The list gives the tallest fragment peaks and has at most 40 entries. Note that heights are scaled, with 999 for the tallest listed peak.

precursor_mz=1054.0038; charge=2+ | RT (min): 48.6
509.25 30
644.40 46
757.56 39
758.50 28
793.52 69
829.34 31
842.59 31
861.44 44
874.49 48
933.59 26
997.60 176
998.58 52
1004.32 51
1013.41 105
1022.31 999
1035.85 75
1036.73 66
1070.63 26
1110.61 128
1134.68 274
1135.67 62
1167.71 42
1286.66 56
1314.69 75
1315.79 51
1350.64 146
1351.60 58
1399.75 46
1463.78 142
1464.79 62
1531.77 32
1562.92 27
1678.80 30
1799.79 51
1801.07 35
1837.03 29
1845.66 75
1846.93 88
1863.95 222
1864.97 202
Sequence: ASEVSAVLSEHGFSEM(ox)SVPK
How sure: probable
Molecular formula: C90H143N23O33S
Theoretical neutral mass: 2105.9939 Da
Mass error: -0.4 ppm
Measured neutral mass: 2105.993 Da
Peak labels: 644.40 (b7); 757.56 (b8); 793.52 (y7); 997.60 (y9); 998.58 (y9 iso1); 1110.61 (b11); 1134.68 (y10); 1135.67 (y10 iso1); 1167.71 (b12); 1286.66 (a13); 1314.69 (b13); 1315.79 (b13 iso1); 1350.64 (y12); 1351.60 (y12 iso1); 1463.78 (y13); 1464.79 (y13 iso1); 1562.92 (y14); 1846.93 (b18-NH3); 1863.95 (b18); 1864.97 (b18 iso1)

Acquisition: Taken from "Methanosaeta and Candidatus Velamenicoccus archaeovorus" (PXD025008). The sample: run type: fraction series; organism: Methanosaeta and Candidatus Velamenicoccus archaeovorus (enrichment culture); material: cells; medium: methanogenic medium with limonene as carbon source; fraction: gel slice 01. enzyme=trypsin. MS instrument: LTQ Orbitrap Velos | fragmentation: CID. Fragment tolerance: 0.5 m/z.